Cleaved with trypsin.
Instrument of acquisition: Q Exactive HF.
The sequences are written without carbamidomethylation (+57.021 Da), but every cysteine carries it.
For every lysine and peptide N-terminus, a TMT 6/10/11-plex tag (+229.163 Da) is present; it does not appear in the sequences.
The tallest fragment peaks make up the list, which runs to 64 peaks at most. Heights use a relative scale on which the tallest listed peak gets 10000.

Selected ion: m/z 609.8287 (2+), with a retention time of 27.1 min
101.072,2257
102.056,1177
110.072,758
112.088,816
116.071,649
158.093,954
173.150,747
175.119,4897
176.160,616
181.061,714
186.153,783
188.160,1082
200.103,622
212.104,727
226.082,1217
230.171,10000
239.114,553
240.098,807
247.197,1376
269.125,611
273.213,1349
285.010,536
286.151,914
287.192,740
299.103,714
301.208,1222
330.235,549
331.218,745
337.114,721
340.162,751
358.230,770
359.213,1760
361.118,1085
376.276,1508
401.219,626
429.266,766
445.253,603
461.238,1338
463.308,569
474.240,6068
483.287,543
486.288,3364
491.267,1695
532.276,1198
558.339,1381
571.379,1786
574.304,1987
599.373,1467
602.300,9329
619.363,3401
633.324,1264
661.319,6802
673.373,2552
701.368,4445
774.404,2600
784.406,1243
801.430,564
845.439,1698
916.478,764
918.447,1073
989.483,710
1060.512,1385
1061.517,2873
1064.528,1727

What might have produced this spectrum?
ACAEIAAQR
Match confidence: 0.99

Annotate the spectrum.
230.171 = whole tag, 661.319 = b4, 175.119 = y1, 774.404 = b5, 101.072 = Q immonium, 845.439 = b6, 558.339 = y5, 273.213 = a1, 461.238 = b2, 633.324 = a4, 301.208 = b1, 532.276 = b3, 102.056 = E immonium, 361.118 = int(CAE), 918.447 = y8, 158.093 = y1-17, 286.151 = y2-17, 112.088 = R-17 immonium, 916.478 = b7, 445.253 = y4

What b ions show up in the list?
b1, b2, b3, b4, b5, b6 and b7.

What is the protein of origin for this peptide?
E3 ubiquitin-protein ligase UBR4 (Ubr4, A2AN08), residues 3275 to 3283.